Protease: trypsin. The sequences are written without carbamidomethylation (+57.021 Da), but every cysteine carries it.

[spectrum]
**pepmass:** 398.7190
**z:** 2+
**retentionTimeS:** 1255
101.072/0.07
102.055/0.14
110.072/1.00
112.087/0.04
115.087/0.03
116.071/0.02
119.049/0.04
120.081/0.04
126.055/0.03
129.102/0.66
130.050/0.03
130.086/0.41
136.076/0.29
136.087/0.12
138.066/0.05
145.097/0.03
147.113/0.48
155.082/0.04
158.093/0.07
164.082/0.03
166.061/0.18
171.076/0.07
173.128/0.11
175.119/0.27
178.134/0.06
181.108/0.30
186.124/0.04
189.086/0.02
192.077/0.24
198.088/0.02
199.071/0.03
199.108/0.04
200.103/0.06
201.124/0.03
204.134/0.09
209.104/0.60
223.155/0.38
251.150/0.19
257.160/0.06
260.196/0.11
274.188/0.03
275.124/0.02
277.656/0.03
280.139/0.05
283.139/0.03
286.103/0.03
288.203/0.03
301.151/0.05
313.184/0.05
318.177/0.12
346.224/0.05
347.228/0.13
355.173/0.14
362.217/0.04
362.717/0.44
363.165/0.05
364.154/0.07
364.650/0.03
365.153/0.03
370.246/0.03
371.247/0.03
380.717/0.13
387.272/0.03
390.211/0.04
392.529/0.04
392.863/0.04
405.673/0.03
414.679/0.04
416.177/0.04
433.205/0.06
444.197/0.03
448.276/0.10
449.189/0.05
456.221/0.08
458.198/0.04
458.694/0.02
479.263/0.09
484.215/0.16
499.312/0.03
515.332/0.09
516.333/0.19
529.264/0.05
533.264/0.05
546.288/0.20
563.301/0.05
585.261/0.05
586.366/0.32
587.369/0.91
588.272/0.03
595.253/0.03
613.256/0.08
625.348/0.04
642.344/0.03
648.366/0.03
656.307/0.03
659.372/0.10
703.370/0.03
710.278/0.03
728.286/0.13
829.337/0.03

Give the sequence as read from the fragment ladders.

The precursor ion at m/z 398.7190 carries charge 2+, so its neutral mass is 795.423 Da.

In the y series, reading runs from the C-terminus and begins at water plus a proton (19.018):
y1 147.113: +128.095 = K
y2 204.134: +57.021 = G
y3 318.177: +114.043 = N
y4 433.205: +115.028 = D
y5 546.288: +113.083 = L/I
y6 659.372: +113.084 = L/I
Going from the last y ion to the whole peptide (MH+): 137.06 = H

b ladder, starting at 1.007 for a proton, read from the N-terminus:
b2 251.150: +250.143 = a gap that may be H + L/I (this step gives no order)
b4 479.263: +228.113 = a gap that may be D + L/I, or E + V, or M + P (this step gives no order)
From the last b ion to the whole peptide (MH+, less water): 299.16 = a gap that may be L/I + W (this step gives no order)

Record: peptide HILDNGK, matched; mass 795.424 Da, calculated. These steps cannot tell L from I.

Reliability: very strong, 99%
Assigned peaks: 147.113 y1+; 204.134 y2+; 318.177 y3+; 433.205 y4+; 546.288 y5+; 659.372 y6+; 251.150 b2+; 479.263 b4+; 129.102 y1-H2O+; 130.086 y1-NH3+; 186.124 y2-H2O+; 301.151 y3-NH3+; 416.177 y4-NH3+; 529.264 y5-NH3+; 642.344 y6-NH3+; 346.224 b3-H2O+; 223.155 a2+; 110.072 imm H